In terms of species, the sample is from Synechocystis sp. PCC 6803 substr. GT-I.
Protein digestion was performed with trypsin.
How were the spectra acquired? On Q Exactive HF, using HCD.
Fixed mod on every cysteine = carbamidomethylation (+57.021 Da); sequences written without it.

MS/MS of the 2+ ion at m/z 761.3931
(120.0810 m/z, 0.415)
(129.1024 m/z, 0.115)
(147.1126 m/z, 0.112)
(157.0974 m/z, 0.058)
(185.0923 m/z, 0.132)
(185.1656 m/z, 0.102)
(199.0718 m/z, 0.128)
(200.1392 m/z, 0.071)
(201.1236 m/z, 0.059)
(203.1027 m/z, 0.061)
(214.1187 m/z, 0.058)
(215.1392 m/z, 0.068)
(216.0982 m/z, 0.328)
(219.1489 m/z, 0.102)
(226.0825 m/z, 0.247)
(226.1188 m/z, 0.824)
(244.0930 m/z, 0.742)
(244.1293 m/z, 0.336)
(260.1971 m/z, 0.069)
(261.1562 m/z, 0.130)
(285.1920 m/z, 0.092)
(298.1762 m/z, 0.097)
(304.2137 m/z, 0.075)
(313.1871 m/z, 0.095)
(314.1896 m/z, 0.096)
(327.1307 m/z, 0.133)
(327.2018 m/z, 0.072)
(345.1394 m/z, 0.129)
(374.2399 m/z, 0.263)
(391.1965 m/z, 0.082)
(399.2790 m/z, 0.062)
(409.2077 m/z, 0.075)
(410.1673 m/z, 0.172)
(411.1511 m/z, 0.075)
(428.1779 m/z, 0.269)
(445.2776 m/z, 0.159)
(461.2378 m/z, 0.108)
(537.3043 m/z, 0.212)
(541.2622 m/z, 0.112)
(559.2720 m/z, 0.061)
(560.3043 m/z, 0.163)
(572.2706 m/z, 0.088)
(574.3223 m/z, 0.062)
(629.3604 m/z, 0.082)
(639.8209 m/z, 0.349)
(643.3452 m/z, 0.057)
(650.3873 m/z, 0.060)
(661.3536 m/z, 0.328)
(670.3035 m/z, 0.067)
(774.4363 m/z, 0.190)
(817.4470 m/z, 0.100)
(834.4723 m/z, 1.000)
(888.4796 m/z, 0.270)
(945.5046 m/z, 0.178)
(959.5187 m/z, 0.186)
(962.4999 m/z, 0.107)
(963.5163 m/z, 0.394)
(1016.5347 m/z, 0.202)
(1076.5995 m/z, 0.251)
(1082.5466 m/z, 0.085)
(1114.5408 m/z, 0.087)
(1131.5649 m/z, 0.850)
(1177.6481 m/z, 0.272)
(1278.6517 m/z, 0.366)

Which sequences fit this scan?
1. NETTLEPSLYLNK [very high, 99%]

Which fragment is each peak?
m/z 147.1126: y1
m/z 261.1562: y2
m/z 374.2399: y3
m/z 537.3043: y4
m/z 650.3873: y5
m/z 834.4723: y7
m/z 963.5163: y8
m/z 1076.5995: y9
m/z 1177.6481: y10
m/z 244.0930: b2
m/z 345.1394: b3
m/z 559.2720: b5
m/z 129.1024: y1-H2O
m/z 244.1293: y2-NH3
m/z 817.4470: y7-NH3
m/z 945.5046: y8-H2O
m/z 226.0825: b2-H2O
m/z 327.1307: b3-H2O
m/z 428.1779: b4-H2O
m/z 541.2622: b5-H2O
m/z 670.3035: b6-H2O
m/z 216.0982: a2
m/z 157.0974: int(PS-CO)
m/z 185.0923: int(PS)
m/z 201.1236: int(SL)
m/z 203.1027: int(TT)
m/z 215.1392: int(TL)
m/z 298.1762: int(PSL)
m/z 391.1965: int(YLN)
m/z 461.2378: int(PSLY)
m/z 574.3223: int(PSLYL)

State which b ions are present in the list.
b2, b3 and b5.

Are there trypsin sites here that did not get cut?
None were missed.

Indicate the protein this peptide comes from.
Uracil phosphoribosyltransferase (upp, P72753), residues 110 to 122.

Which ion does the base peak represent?
Identity of m/z 834.4723: y7 - the last 7 residues (PSLYLNK), charge 1+.